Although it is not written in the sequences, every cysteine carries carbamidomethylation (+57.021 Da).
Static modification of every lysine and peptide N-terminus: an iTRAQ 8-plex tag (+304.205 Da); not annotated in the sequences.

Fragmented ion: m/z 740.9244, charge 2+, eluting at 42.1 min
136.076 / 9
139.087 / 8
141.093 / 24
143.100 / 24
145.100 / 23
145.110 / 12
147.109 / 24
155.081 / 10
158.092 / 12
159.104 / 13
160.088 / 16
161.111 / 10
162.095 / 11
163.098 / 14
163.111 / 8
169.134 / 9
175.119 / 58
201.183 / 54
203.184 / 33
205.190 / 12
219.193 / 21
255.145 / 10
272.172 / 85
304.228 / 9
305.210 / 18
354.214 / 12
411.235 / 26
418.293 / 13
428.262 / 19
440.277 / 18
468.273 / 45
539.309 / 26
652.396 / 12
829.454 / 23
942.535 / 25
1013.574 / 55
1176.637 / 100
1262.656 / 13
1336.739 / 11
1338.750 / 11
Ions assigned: [(175.119, "y1+"), (428.262, "y4+"), (829.454, "y8+"), (942.535, "y9+"), (1013.574, "y10+"), (468.273, "b1+"), (539.309, "b2+"), (652.396, "b3+"), (158.092, "y1-NH3+"), (354.214, "y3-NH3+"), (411.235, "y4-NH3+"), (440.277, "a1+"), (136.076, "immonium Y")]
Sequences that fit:
1. YALSNSIGPVR, probability 0.98
Formula: C59[13C]7H109N18[15N]O19 | Mass error: -0.7 ppm | Bonds covered: 5 of 10 | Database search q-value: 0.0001 | Source protein: Nidogen-1 (NID1, P14543) | Protein positions: 651-661 | Taxon: Homo sapiens | Order taken from the database: S4-I7, G8-V10

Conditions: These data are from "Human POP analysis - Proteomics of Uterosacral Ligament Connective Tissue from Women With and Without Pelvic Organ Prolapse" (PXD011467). In terms of species, the sample is from Homo sapiens. Digestion of the proteins employed trypsin. Instrument: Q Exactive.